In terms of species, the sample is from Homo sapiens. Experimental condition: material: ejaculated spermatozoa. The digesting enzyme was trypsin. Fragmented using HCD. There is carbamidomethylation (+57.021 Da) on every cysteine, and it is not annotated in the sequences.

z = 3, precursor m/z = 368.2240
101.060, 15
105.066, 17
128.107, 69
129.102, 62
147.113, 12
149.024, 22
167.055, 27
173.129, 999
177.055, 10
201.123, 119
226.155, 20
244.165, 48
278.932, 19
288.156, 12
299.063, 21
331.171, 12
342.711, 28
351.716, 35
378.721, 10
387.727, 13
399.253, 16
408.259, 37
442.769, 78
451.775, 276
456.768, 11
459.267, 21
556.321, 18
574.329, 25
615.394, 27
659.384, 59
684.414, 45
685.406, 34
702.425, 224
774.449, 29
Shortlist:
1) SISLSSRKPK | secure
Modified residues: none; Elemental formula: C47H87N15O15; Theoretical neutral mass: 1101.6506 Da; Precursor error: -0.4 ppm; Source protein: Fibrous sheath-interacting protein 2 (FSIP2, Q5CZC0); Location: 1375-1384; Order not shown by the fragments: S1-I2, S6-K8
Annotation:
129.102,y1-H2O
147.113,y1
173.129,a2
201.123,b2
226.155,y2-H2O
244.165,y2
288.156,b3
331.171,SSR internal
342.711,y6-H2O++
351.716,y6++
399.253,y7-H2O++
408.259,y7++
442.769,y8-H2O++
451.775,y8++
459.267,SSRK internal
615.394,y5
684.414,y6-H2O
685.406,y6-NH3
702.425,y6